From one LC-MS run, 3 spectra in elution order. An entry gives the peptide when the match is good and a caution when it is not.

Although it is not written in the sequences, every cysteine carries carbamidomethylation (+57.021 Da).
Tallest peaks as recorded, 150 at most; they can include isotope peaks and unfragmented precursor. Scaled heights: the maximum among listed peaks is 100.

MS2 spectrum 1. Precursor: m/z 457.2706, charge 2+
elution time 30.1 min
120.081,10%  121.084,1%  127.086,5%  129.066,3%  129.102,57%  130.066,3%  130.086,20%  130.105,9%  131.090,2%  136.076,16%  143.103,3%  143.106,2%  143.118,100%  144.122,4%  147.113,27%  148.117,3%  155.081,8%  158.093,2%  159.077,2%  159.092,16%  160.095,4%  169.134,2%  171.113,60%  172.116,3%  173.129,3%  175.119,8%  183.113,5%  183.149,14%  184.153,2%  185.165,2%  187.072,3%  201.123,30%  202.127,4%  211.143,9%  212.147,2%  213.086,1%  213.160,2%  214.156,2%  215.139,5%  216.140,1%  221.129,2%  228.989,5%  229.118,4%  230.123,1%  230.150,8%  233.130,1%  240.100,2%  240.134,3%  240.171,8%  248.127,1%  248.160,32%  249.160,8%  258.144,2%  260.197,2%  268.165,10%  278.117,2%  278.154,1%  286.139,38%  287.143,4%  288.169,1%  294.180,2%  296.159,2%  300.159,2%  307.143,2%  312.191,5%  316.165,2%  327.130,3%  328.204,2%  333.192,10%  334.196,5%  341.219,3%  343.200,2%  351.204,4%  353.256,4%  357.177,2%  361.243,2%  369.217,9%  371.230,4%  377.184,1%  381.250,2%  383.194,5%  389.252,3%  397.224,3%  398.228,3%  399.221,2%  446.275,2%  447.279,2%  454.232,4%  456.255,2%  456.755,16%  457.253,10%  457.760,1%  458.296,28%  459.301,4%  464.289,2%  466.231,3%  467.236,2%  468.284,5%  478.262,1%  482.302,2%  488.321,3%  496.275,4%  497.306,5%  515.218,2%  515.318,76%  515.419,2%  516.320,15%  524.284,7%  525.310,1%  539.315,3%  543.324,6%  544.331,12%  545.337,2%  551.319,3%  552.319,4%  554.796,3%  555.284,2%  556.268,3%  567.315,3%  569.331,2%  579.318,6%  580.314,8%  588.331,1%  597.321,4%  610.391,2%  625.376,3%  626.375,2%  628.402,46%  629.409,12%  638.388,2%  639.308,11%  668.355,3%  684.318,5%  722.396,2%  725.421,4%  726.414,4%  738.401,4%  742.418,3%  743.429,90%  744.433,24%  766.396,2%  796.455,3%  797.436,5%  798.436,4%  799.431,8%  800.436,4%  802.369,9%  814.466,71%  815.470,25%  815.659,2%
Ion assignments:
  147.11 y1
  248.16 y2
  361.24 y3
  515.32 y5
  628.40 y6
  743.43 y7
  814.47 y8
  171.11 b2
  286.14 b3
  399.22 b4
  129.10 y1-18
  130.09 y1-17
  230.15 y2-18
  497.31 y5-18
  610.39 y6-18
  725.42 y7-18
  796.46 y8-18
  797.44 y8-17
  143.12 a2
  258.14 a3
  371.23 a4
  127.09 internal GP-28
  155.08 internal GP
  159.08 internal AD-28
  183.15 internal PI-28
  187.07 internal AD
  201.12 internal DI-28
  211.14 internal PI
  215.14 internal IT
  229.12 internal DI
  268.17 internal IGP
  294.18 internal PIT-18
  312.19 internal PIT
  357.18 internal ADIG
  381.25 internal IGPI
  383.19 internal DIGP
  130.11 y1-18 M+1
  131.09 y1-17 M+1
  144.12 a2 M+1
  148.12 y1 M+1
  172.12 b2 M+1
  184.15 internal PI-28 M+1
  202.13 internal DI-28 M+1
  212.15 internal PI M+1
  216.14 internal IT M+1
  230.12 internal DI M+1
  249.16 y2 M+1
  287.14 b3 M+1
  516.32 y5 M+1
  629.41 y6 M+1
  744.43 y7 M+1
  798.44 y8-17 M+1
  815.47 y8 M+1
Match: VADIGPITK
Assignment confidence: 98%
Modified residues: none | Chemical formula: C41H72N10O13 | Share of listed intensity explained: 69% | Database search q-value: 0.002 | Stretches of unproven order: G5-P6

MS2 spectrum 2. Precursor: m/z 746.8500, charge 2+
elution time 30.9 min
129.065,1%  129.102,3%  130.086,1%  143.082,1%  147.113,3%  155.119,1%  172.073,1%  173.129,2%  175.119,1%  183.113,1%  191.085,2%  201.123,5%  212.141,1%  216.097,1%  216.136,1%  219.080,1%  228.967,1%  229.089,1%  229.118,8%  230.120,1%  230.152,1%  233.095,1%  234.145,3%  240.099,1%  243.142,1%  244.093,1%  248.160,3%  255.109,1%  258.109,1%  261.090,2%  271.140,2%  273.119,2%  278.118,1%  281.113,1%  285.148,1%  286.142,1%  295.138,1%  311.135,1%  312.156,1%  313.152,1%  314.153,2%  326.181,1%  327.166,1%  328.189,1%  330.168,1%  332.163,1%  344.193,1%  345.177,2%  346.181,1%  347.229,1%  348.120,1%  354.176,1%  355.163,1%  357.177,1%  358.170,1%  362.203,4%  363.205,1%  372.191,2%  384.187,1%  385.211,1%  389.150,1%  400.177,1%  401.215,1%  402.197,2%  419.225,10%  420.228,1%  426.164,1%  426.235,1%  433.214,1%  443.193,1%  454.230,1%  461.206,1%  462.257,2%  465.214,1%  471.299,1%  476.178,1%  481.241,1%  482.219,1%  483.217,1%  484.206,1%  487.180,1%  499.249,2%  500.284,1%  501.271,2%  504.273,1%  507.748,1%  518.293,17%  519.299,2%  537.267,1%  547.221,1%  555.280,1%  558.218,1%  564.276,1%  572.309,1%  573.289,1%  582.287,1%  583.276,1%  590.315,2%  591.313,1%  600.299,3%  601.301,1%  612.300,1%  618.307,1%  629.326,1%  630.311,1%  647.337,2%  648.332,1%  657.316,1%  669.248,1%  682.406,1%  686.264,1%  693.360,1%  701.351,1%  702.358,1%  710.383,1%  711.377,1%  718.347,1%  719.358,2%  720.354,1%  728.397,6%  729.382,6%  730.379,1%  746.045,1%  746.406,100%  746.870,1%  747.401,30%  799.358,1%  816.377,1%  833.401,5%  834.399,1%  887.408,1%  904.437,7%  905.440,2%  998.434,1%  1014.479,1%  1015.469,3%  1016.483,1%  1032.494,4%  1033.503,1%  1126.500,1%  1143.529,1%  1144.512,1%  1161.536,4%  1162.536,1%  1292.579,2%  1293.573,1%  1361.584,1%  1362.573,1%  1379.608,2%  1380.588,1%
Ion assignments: nothing assigned
Match: unassigned

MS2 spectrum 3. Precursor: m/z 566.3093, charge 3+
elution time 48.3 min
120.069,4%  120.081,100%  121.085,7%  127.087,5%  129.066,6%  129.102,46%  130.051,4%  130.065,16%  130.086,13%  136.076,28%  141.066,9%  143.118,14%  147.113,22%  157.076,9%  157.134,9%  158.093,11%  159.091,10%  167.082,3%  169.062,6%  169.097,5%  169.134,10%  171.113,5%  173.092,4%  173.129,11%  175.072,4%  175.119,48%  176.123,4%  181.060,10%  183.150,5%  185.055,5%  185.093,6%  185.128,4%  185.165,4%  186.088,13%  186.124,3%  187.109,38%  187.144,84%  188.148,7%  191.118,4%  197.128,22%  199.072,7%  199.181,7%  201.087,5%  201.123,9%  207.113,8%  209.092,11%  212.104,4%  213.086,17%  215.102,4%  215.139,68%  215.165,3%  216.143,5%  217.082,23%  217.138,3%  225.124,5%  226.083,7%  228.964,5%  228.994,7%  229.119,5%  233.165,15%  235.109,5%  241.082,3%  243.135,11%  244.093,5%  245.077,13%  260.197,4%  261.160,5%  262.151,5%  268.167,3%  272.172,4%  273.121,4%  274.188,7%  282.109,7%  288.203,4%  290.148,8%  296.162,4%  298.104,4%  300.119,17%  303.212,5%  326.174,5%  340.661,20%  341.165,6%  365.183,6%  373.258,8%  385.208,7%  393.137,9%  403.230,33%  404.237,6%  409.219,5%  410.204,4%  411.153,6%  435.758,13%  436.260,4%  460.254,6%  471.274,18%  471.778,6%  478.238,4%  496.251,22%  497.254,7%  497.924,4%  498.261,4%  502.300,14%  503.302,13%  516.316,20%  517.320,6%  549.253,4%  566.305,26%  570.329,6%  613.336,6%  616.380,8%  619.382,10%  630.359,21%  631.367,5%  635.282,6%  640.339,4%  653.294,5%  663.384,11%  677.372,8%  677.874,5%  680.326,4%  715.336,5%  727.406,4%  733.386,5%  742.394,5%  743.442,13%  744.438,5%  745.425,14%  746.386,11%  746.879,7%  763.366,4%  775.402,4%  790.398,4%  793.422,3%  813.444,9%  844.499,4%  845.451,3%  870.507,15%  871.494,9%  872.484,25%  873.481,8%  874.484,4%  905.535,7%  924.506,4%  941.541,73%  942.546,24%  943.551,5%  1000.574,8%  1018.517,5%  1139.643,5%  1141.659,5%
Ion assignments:
  147.11 y1
  303.21 y2
  616.38 y5
  745.43 y6
  941.54 y8
  471.27 y8^2
  1141.66 y10
  677.37 y12^2
  215.14 b2
  129.10 y1-18
  130.09 y1-17
  727.41 y6-18
  924.51 y8-17
  733.39 y13-17^2
  197.13 b2-18
  326.17 b3-18
  187.14 a2
  566.31 precursor^3
  282.11 internal PDS-18
  300.12 internal PDS
  188.15 a2 M+1
  216.14 b2 M+1
  471.78 y8^2 M+1
  677.87 y12^2 M+1
  942.55 y8 M+1
  943.55 y8 M+2
Match: TLEPDSLPVELAERK
Assignment confidence: 95%
Modified residues: none | Chemical formula: C74H125N19O26 | Share of listed intensity explained: 31% | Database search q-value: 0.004 | Stretches of unproven order: T1-L2, P4-D5, S6-L7, P8-V9, L11-E13

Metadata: Sample conditions: organism: Metallosphaera javensis; material: whole cells; treatment: none (host monoculture). The proteins were cleaved with trypsin. Spectra from Orbitrap Exploris 480, fragmentation method HCD.